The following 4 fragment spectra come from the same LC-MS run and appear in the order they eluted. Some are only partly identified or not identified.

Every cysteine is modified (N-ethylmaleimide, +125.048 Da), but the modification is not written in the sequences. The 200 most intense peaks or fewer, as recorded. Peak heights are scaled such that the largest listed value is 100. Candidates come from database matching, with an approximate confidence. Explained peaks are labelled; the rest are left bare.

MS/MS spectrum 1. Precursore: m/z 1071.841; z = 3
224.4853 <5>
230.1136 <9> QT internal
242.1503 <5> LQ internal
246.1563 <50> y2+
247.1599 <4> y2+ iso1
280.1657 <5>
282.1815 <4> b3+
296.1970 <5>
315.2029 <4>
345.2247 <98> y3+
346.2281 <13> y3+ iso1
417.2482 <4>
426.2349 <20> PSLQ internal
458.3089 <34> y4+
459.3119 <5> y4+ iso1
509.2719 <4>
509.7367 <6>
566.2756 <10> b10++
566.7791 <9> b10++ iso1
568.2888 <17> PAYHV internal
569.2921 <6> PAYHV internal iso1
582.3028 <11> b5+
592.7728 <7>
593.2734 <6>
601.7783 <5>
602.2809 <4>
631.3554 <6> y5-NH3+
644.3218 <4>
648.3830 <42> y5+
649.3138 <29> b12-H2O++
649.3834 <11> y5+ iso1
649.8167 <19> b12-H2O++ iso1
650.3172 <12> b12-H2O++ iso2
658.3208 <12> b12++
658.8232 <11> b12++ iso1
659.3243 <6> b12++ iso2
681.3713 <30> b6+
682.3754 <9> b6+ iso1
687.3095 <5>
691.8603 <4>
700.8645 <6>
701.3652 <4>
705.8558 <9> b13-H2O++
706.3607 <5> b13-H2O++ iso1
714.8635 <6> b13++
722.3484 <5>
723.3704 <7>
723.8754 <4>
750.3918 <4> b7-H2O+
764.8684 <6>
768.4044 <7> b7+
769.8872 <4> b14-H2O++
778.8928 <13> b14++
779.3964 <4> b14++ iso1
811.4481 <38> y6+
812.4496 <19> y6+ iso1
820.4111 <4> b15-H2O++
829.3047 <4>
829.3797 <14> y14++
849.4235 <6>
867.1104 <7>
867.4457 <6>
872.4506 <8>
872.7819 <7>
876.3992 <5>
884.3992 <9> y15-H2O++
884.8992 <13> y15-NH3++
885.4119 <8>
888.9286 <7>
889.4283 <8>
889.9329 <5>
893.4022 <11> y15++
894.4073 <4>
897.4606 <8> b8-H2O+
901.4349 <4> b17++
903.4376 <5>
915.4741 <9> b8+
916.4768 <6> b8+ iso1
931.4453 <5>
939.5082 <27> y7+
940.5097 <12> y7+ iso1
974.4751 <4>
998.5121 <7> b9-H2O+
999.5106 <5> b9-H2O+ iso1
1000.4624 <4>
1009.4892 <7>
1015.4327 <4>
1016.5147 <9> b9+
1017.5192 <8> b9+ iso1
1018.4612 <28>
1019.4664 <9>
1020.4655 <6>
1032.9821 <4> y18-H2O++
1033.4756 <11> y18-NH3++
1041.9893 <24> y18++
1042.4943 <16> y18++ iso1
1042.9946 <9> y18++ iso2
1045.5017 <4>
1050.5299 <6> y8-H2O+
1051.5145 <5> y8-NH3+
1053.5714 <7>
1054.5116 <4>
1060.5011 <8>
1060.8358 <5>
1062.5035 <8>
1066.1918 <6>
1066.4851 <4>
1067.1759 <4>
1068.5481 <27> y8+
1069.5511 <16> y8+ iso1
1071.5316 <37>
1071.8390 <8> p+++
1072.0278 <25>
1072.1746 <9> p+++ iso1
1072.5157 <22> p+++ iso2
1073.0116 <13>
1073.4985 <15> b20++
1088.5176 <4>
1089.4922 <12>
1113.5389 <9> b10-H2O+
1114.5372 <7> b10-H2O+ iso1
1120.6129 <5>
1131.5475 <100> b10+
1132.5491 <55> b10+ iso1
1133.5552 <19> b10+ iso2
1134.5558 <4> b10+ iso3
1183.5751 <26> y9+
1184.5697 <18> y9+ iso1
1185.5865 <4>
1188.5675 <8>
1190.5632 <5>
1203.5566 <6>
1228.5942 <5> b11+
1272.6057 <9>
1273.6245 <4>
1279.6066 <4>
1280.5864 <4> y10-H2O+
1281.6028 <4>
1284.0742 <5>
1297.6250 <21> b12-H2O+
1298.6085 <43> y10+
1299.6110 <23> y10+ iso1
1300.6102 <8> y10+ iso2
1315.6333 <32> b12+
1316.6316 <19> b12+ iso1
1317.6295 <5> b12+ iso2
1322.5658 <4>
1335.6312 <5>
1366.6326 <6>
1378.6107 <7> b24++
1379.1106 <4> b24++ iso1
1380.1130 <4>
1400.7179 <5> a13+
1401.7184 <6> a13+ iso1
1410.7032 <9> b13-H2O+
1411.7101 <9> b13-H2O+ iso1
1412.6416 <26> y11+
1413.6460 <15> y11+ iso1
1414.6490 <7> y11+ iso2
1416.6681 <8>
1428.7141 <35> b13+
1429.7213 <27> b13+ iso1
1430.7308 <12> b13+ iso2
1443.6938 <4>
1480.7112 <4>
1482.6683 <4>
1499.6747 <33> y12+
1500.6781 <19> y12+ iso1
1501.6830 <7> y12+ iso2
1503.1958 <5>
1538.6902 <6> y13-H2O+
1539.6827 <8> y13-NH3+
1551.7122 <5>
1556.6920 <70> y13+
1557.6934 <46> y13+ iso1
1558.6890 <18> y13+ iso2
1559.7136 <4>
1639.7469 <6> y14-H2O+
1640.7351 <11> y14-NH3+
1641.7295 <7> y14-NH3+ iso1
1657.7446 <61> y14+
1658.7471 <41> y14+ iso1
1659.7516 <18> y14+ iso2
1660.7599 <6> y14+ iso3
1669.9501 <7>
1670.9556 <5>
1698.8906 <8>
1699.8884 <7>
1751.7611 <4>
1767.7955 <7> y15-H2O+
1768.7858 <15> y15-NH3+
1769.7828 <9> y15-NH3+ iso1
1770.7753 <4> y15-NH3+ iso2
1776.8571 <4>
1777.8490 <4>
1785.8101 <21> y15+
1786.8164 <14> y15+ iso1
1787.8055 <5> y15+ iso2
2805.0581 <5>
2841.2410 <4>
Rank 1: IPAYHVSFTDPSLQTGSNDDEQYW(+3.99)IVAR, very likely
Neutral mass: 3212.501 Da

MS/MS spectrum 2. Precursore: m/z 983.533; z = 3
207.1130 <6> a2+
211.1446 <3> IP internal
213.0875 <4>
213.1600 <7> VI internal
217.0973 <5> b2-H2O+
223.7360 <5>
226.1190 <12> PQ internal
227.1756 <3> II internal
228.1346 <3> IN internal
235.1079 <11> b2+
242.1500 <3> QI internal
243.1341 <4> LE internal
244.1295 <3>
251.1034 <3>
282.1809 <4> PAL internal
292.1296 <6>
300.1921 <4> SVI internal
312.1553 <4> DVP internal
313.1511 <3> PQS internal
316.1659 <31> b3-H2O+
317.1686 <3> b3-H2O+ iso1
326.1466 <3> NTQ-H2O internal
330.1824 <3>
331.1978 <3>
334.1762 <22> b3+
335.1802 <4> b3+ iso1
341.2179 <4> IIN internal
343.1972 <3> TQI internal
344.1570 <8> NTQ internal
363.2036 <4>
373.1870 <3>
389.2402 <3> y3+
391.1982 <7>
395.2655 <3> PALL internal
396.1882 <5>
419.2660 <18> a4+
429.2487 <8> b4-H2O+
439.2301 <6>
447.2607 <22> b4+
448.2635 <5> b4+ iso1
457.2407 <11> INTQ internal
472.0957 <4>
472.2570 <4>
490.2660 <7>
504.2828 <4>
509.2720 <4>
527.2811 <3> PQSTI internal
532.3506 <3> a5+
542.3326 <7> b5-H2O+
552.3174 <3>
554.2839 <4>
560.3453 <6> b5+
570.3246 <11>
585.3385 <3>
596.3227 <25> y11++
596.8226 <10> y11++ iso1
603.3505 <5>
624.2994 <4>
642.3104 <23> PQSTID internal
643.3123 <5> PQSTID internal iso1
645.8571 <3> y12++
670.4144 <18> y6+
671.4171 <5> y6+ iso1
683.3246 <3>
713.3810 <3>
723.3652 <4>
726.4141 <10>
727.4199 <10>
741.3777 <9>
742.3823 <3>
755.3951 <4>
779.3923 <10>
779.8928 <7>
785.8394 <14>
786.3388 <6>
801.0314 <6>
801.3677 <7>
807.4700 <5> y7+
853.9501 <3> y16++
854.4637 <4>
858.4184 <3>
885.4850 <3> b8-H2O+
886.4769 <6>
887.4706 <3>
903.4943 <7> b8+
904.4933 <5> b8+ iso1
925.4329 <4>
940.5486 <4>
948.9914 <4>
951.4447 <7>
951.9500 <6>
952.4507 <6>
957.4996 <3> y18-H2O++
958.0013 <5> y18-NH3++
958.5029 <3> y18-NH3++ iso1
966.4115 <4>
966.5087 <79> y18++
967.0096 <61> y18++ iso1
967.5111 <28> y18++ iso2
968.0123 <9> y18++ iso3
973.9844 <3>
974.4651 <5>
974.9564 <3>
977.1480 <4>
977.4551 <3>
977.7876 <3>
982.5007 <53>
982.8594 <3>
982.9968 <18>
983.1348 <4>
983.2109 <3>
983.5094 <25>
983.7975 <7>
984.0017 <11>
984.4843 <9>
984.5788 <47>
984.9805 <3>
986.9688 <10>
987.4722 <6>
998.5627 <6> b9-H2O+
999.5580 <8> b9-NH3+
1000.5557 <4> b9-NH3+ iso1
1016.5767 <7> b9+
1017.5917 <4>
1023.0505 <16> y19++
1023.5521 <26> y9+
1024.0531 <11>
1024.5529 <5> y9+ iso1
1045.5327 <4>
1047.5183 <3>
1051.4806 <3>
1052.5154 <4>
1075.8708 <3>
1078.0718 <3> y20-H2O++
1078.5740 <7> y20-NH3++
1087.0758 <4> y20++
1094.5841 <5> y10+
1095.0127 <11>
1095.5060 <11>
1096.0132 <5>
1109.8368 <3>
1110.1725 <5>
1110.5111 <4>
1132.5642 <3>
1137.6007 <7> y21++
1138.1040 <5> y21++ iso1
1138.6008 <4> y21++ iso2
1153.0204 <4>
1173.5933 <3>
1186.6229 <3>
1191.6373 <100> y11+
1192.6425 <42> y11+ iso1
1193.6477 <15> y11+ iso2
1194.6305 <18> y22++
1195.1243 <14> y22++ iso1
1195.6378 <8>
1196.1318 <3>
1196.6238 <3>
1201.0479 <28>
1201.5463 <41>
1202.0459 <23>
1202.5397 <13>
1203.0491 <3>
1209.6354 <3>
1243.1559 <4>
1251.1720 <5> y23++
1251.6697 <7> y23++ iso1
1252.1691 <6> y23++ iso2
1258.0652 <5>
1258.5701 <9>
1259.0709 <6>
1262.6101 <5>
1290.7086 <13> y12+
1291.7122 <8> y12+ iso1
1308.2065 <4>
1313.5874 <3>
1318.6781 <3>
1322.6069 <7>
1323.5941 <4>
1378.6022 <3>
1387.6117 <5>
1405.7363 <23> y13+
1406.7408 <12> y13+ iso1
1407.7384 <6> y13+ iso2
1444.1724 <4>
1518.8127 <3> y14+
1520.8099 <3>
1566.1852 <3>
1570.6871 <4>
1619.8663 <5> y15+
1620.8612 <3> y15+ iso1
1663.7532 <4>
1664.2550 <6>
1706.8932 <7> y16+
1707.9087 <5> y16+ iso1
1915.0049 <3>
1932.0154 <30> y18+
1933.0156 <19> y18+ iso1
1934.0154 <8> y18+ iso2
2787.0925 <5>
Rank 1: FSVIINTQIPQSTIDVPASEHPALLEK with an M+1 precursor, near certain
Neutral mass: 2947.577 Da (M+1 peak)

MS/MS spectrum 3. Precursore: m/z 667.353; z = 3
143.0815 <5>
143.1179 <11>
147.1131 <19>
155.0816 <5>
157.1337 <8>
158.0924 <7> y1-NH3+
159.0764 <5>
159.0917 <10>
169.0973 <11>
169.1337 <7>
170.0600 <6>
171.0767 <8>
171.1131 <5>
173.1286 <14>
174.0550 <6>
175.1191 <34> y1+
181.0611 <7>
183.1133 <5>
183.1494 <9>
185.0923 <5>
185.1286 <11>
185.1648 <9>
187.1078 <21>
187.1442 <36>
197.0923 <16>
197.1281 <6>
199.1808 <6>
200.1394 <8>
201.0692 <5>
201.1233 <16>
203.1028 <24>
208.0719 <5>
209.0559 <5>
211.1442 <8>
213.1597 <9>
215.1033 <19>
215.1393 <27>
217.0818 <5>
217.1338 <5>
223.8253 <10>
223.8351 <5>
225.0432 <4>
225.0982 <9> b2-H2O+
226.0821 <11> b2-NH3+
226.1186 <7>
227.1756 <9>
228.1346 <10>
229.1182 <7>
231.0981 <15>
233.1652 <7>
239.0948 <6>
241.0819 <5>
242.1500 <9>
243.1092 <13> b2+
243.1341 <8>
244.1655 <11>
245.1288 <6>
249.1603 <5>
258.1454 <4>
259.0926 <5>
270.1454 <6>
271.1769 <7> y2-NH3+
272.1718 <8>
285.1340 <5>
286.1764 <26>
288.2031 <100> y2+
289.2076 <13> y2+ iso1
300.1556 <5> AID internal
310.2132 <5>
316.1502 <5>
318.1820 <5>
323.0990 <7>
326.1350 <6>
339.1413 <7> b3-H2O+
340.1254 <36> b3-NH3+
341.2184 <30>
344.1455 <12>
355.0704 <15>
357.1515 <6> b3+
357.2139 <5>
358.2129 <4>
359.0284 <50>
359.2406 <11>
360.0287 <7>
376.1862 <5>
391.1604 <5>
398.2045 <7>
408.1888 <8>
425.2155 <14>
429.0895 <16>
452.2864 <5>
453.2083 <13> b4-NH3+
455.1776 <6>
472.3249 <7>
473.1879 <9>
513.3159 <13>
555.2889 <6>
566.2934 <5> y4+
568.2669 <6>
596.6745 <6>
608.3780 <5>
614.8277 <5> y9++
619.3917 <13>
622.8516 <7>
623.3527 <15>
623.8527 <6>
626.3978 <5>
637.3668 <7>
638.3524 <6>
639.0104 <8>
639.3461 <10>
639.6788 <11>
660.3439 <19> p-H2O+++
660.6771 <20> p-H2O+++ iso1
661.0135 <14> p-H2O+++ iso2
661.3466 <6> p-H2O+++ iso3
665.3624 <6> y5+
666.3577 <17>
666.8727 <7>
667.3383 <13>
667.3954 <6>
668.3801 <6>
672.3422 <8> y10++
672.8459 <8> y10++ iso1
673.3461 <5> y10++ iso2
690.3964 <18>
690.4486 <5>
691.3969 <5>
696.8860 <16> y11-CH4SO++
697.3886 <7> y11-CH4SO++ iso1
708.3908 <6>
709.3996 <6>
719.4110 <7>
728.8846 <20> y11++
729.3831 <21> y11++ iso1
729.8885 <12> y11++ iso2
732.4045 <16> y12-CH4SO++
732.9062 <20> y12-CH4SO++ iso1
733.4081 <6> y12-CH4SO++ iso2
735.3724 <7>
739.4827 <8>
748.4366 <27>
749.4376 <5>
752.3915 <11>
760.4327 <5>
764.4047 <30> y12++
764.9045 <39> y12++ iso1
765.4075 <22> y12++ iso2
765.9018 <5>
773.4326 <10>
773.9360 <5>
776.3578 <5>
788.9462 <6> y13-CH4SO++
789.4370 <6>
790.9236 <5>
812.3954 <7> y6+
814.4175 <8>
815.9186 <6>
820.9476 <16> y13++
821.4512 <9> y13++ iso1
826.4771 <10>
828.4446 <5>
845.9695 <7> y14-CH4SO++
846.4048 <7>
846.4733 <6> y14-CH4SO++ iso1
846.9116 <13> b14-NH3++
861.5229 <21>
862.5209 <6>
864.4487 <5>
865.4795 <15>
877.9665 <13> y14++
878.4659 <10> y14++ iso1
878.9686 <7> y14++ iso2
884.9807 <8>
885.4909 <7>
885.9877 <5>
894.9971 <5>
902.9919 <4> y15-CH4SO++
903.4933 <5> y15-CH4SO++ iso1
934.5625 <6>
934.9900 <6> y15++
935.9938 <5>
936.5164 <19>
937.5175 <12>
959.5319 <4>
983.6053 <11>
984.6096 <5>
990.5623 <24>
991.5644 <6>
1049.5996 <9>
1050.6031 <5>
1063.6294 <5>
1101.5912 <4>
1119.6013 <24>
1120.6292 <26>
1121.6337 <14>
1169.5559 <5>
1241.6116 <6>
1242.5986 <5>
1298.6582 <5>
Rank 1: QNNLAIDRFLM(+15.99)VYDLR with an M+3 precursor, near certain
From protein: PAN2-PAN3 deadenylation complex catalytic subunit PAN2 (PAN2, A1Z7K9)
Neutral mass: 1999.037 Da (M+3 peak)

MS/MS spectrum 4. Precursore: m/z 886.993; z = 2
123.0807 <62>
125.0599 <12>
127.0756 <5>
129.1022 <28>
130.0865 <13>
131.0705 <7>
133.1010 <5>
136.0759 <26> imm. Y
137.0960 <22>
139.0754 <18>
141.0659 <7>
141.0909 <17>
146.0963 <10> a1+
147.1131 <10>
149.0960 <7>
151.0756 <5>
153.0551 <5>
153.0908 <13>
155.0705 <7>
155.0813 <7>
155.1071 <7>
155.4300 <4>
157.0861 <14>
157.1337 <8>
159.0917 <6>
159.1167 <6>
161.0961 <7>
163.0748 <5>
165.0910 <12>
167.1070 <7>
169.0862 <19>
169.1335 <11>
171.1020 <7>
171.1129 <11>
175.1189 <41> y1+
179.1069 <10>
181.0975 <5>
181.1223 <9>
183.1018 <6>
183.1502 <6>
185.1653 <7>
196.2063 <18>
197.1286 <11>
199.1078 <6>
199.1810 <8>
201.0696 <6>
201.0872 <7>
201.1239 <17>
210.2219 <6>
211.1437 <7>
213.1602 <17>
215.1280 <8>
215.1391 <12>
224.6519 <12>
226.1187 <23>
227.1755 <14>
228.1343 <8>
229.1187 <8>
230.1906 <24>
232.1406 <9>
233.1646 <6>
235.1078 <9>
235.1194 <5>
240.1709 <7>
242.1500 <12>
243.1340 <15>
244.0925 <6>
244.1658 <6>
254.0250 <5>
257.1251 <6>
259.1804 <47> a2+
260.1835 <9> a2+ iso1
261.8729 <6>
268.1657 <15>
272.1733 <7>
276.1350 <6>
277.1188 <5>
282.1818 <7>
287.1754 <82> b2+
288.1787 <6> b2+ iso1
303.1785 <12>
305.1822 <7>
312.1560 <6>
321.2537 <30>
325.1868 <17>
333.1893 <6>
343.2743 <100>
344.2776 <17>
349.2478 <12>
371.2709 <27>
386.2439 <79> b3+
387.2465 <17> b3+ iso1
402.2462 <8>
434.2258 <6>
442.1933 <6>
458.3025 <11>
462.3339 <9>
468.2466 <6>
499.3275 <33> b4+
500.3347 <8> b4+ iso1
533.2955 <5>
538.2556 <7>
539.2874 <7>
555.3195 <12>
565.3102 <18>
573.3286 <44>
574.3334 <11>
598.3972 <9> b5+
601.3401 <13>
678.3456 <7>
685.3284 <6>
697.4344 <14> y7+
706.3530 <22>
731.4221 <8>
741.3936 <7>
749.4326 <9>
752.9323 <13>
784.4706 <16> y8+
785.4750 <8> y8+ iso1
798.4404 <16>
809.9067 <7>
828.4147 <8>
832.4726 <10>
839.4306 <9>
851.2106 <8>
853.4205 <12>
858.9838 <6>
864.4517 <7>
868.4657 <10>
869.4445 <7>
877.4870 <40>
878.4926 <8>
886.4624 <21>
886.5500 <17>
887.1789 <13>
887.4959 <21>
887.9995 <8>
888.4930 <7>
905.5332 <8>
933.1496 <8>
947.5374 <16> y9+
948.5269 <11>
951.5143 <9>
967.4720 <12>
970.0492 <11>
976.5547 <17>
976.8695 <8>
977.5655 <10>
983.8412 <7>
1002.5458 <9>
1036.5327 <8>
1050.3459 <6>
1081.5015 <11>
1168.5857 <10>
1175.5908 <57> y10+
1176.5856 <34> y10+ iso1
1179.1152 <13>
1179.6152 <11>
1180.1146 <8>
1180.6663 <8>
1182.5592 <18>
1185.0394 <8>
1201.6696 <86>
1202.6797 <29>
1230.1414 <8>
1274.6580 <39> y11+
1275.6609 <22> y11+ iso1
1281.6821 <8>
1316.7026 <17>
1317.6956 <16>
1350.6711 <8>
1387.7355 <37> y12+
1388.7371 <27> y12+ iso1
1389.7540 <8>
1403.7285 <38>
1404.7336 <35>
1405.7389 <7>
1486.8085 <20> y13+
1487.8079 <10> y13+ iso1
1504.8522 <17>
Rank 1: (+26.02)-FLVLVCYSPAALAVR, likely
Neutral mass: 1771.971 Da

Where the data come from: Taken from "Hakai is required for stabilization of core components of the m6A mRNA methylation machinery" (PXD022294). The material is from Drosophila melanogaster. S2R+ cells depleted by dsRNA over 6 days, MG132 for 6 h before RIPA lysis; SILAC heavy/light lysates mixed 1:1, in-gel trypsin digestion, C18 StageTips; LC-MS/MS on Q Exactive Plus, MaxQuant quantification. Conditions of this sample: strain: S2R+; material: cells; genotype: control knockdown (lacZ dsRNA). Enzyme used for proteolysis: trypsin. Instrument and fragmentation method: Q Exactive Plus, HCD.